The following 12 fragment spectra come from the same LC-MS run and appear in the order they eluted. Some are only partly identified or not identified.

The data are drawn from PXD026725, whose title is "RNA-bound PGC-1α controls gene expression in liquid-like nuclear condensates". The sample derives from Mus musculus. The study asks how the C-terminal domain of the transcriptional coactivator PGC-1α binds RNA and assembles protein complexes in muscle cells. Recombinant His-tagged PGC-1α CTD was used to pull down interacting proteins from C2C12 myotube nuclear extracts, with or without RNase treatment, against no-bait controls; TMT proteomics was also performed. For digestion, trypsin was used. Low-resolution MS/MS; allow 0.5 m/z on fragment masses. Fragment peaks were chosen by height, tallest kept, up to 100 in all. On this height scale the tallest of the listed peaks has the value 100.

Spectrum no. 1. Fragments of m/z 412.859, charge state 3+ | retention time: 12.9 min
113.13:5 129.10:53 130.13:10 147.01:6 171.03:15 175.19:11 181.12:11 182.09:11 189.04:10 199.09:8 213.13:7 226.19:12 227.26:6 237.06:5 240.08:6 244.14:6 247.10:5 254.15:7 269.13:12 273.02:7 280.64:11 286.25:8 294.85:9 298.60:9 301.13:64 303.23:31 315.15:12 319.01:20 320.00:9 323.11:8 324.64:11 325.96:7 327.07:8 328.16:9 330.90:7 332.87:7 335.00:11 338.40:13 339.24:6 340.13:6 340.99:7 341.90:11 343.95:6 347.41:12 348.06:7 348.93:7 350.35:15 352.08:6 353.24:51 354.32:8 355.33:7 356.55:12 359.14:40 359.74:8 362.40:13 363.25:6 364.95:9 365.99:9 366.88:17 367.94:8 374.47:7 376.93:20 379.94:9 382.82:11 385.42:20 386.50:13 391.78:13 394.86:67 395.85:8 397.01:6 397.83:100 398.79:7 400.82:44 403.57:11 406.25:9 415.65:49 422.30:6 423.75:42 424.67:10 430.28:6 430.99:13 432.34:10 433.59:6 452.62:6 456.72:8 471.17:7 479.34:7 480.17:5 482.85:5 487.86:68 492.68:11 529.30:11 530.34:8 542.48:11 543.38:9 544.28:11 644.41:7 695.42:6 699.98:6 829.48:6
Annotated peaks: {"y1": 175.19, "y2": 303.23, "y3": 432.34, "y4^2+": 294.85, "y5^2+": 359.14, "y6^2+": 423.75, "y7^2+": 487.86, "b6^2+": 403.57}
Shortlist:
- DM(ox)KEEREQR [90%]

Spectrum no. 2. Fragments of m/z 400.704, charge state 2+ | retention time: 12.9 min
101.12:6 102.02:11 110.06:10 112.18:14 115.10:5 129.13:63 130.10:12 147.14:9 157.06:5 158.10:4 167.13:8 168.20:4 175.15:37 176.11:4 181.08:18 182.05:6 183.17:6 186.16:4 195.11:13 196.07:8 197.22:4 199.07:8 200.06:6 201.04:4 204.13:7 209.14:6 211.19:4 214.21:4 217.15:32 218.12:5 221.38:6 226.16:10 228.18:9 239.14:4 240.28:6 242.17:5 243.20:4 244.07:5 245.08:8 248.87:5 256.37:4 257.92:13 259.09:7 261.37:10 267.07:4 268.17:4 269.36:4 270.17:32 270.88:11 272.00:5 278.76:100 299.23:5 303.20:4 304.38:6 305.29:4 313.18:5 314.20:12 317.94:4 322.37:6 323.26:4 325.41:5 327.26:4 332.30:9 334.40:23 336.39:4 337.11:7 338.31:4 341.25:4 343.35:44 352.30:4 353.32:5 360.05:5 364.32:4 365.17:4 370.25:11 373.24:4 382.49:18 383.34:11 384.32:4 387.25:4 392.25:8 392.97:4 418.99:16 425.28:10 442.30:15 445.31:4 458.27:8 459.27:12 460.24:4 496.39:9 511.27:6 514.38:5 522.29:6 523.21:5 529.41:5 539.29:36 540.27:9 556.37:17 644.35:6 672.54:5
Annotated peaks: {"y1": 175.15, "y3": 343.35, "y5": 556.37, "y5^2+": 278.76, "b2": 245.08, "b4": 458.27, "y2-18": 228.18, "a1": 102.02, "a2": 217.15, "a3": 373.24}
Shortlist:
- EDRGPAR [50%]

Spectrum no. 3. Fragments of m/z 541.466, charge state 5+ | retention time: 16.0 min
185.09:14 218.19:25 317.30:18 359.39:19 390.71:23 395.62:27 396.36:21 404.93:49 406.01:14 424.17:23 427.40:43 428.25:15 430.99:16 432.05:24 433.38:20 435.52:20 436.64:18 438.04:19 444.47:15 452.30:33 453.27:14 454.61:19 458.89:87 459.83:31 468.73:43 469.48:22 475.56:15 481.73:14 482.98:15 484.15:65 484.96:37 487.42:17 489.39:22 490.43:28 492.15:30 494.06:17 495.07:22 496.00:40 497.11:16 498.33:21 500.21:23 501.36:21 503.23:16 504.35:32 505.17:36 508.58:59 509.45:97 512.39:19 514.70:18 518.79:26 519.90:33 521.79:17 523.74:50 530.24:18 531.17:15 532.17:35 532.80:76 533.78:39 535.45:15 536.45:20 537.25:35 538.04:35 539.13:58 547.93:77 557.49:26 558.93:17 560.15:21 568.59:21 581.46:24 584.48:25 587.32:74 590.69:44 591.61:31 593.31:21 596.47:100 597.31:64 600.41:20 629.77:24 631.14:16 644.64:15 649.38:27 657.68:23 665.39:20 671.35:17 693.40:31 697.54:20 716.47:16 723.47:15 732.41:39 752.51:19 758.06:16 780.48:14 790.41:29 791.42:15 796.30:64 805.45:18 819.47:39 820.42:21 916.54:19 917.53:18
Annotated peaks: nothing assigned
Shortlist: not identified

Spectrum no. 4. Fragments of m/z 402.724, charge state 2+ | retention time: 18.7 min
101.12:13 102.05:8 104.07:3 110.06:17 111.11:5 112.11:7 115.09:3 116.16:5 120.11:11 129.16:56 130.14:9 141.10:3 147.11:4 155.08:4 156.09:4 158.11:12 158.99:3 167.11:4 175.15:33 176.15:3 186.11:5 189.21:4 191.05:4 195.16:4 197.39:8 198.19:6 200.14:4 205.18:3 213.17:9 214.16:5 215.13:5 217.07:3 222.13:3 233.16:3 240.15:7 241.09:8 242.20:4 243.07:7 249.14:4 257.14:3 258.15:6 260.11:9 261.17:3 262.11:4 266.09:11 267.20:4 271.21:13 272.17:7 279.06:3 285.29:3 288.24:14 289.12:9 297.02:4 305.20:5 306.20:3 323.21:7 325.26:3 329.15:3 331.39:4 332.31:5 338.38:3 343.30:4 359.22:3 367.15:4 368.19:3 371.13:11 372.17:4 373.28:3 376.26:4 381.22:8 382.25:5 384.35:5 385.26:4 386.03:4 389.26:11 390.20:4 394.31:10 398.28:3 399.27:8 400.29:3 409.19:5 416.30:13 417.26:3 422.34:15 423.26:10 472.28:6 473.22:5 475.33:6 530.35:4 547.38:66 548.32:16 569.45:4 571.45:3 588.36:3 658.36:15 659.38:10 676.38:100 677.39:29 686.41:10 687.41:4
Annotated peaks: {"y1": 147.11, "y2": 260.11, "y5": 547.38, "y6": 676.38, "b2": 258.15, "b3": 371.13, "b6": 658.36, "y1-18": 129.16, "y5-17": 530.35, "b2-18": 240.15, "b2-17": 241.09, "a1": 101.12, "y5 isotope": 548.32, "y6 isotope": 677.39}
Shortlist:
- QEISSLK [20%]
- GMAEKLR [5%]
The evidence is split between these peptides.

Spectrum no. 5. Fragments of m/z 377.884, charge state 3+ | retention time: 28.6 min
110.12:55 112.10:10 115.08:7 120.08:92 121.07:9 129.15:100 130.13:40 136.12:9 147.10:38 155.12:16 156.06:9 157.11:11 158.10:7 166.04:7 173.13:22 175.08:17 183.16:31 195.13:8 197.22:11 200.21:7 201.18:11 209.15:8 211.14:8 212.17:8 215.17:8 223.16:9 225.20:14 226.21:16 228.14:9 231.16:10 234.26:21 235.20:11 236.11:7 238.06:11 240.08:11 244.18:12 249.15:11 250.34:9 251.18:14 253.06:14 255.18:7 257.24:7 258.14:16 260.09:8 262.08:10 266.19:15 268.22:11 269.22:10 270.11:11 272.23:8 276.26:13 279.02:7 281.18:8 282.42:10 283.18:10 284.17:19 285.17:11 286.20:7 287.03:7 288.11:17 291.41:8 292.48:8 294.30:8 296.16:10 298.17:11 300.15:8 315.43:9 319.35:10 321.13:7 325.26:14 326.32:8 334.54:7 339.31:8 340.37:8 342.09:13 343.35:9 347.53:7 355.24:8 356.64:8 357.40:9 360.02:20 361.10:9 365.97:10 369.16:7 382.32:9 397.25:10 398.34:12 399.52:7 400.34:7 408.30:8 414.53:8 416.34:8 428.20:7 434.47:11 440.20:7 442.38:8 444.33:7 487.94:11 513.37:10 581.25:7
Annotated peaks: nothing assigned
Shortlist: unknown

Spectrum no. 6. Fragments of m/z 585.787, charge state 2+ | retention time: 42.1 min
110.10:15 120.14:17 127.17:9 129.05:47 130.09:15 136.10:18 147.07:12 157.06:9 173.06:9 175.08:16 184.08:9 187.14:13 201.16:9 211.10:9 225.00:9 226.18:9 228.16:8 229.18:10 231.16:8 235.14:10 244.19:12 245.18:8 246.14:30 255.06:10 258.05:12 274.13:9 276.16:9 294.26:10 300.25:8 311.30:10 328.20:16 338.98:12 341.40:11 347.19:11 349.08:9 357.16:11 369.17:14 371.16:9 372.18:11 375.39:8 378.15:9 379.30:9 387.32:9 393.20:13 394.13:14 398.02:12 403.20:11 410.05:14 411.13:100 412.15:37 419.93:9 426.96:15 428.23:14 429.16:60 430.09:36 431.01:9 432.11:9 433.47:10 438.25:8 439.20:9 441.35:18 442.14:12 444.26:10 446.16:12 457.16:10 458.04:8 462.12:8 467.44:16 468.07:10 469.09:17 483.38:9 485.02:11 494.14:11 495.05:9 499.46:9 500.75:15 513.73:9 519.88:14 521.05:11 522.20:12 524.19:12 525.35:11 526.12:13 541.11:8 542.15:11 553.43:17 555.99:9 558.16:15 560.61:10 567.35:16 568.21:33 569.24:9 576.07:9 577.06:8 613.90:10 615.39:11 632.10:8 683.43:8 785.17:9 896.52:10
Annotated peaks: nothing assigned
Shortlist: not identified

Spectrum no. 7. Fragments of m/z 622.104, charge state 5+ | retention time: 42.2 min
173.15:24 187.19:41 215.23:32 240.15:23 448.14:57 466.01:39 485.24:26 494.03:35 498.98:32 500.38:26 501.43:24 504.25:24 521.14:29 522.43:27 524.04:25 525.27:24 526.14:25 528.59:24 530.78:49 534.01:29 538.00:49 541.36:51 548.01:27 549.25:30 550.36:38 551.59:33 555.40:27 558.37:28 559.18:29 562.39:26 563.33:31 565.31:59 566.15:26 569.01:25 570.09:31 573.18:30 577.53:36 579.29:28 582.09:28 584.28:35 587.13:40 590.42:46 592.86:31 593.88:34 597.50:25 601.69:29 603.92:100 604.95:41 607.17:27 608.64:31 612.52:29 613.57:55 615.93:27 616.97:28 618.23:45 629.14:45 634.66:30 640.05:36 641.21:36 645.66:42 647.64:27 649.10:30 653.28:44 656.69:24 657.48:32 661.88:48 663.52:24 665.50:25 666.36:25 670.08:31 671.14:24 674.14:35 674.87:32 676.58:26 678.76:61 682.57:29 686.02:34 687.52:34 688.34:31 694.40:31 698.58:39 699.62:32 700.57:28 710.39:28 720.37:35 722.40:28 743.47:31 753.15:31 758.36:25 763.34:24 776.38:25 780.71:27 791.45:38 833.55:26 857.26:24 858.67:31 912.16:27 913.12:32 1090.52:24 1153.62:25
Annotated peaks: nothing assigned
Shortlist: not identified

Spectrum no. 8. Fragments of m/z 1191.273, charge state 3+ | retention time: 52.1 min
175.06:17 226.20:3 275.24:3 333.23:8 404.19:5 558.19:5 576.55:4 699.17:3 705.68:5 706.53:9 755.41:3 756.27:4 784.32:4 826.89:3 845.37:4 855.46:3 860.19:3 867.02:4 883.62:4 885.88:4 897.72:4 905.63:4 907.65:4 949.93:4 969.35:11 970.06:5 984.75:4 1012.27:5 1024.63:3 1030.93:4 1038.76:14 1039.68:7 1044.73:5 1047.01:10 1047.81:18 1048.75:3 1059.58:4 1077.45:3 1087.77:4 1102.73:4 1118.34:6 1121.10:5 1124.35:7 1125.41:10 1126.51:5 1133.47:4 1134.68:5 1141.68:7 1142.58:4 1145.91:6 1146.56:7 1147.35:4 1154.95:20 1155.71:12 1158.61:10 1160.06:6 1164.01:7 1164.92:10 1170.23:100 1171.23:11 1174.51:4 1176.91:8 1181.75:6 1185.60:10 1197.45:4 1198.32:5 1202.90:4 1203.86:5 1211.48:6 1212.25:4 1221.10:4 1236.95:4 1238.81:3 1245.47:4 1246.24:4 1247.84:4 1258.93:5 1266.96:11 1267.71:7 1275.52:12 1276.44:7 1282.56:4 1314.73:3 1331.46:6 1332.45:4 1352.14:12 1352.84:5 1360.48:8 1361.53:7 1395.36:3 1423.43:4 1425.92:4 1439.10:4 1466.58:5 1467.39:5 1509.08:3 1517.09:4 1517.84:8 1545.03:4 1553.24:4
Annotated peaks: nothing assigned
Shortlist: unknown

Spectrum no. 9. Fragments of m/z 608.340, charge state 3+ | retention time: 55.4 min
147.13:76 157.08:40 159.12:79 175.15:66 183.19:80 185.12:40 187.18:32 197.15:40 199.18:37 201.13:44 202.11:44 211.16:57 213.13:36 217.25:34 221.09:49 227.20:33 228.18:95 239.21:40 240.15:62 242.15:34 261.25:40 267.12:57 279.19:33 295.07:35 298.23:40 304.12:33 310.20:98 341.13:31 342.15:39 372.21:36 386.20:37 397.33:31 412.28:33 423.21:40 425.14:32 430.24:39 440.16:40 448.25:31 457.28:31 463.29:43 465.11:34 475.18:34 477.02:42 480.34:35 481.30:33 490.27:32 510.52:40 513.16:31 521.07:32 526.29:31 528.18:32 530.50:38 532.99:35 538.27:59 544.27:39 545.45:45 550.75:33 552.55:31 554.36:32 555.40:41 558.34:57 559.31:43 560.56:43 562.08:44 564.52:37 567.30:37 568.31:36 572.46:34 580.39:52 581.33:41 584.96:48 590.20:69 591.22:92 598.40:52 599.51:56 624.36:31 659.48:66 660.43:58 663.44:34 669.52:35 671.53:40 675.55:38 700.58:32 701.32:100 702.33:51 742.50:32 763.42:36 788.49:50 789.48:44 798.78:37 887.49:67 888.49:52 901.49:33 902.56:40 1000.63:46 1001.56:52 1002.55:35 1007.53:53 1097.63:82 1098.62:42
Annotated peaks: {"y1": 147.13, "y2": 310.20, "y3": 423.21, "y4": 538.27, "y5": 701.32, "y6": 887.49, "y7": 1000.63, "y8": 1097.63, "b3": 228.18, "b6": 598.40, "b8^2+": 412.28, "b10^2+": 562.08, "immonium W": 159.12, "y5 isotope": 702.33, "y8 isotope": 1098.62}
Shortlist:
- AGVLKEKPLWYDIYK [98%]

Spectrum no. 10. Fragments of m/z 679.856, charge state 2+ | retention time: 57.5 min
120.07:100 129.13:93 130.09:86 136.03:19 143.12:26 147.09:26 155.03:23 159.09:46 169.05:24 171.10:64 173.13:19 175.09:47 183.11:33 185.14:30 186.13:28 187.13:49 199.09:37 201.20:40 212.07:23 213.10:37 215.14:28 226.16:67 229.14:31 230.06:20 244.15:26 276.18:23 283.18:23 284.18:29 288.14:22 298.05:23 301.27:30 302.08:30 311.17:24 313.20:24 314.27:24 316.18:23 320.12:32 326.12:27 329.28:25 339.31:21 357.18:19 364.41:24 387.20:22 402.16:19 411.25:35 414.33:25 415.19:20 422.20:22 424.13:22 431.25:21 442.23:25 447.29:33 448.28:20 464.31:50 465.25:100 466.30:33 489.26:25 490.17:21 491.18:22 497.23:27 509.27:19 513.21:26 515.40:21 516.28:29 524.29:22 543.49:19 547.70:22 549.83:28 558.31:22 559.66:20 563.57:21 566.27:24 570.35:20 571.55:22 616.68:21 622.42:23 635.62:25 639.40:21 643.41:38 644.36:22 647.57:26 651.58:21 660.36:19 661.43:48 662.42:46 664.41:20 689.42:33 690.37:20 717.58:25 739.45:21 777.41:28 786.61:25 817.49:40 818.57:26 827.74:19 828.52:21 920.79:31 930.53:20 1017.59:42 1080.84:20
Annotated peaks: nothing assigned
Shortlist: none found

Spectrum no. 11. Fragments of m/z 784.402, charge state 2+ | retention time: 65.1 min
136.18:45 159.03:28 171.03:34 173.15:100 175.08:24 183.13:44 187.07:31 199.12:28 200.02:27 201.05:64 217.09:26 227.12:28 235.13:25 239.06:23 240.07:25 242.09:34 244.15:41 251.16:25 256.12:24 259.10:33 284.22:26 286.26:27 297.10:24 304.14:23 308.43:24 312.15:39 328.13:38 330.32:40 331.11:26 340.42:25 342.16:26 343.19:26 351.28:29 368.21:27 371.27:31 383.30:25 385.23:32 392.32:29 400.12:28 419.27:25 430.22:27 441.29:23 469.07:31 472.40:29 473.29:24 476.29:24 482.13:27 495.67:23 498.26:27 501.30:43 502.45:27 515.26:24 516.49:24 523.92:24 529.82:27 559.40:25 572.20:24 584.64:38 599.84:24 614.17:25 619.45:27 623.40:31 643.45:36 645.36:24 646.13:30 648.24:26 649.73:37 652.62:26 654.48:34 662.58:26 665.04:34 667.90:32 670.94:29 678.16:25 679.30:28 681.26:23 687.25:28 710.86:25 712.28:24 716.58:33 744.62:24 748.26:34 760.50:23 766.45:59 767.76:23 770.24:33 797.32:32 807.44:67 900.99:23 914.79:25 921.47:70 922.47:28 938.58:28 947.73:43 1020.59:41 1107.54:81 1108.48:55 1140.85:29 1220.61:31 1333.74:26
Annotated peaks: {"y1": 175.08, "y3": 482.13, "y6": 807.44, "y7": 921.47, "y8": 1020.59, "y9": 1107.54, "y10": 1220.61, "y11": 1333.74, "y12^2+": 710.86, "b2": 235.13, "b2-18": 217.09, "y7 isotope": 922.47, "y9 isotope": 1108.48}
Shortlist:
- FSLLSVNPVEFC(cam)R [90%]

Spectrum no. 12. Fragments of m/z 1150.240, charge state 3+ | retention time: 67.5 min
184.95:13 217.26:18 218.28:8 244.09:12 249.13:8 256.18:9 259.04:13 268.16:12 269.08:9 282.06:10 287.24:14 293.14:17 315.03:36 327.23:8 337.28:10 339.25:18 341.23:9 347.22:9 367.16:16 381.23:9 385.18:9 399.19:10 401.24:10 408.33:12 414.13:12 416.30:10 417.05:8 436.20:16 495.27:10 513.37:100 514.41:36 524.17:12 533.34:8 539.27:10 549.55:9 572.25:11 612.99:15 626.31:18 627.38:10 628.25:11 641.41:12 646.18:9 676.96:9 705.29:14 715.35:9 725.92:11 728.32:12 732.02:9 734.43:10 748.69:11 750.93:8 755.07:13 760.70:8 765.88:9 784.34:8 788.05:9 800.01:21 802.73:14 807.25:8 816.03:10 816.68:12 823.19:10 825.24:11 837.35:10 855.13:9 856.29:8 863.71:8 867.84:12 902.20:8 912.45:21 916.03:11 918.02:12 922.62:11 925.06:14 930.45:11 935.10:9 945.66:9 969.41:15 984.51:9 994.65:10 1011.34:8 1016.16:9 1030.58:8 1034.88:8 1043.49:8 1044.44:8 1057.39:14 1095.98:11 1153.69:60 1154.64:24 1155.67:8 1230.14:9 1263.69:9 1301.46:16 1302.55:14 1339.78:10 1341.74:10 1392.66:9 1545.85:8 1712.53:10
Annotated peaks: {"y4": 416.30, "y5": 513.37, "y6": 626.31, "y9": 969.41, "y11": 1153.69, "y13": 1339.78, "b2": 244.09, "b3": 315.03, "b9": 1043.49, "b11": 1301.46, "b13": 1545.85, "y4-17": 399.19, "y5-18": 495.27, "y8-17": 837.35, "y5 isotope": 514.41, "y6 isotope": 627.38, "y11 isotope": 1154.64, "b11 isotope": 1302.55}
Shortlist:
- NEAENLEENEEPFIAPLGLSVPSDVELPPTAK [90%]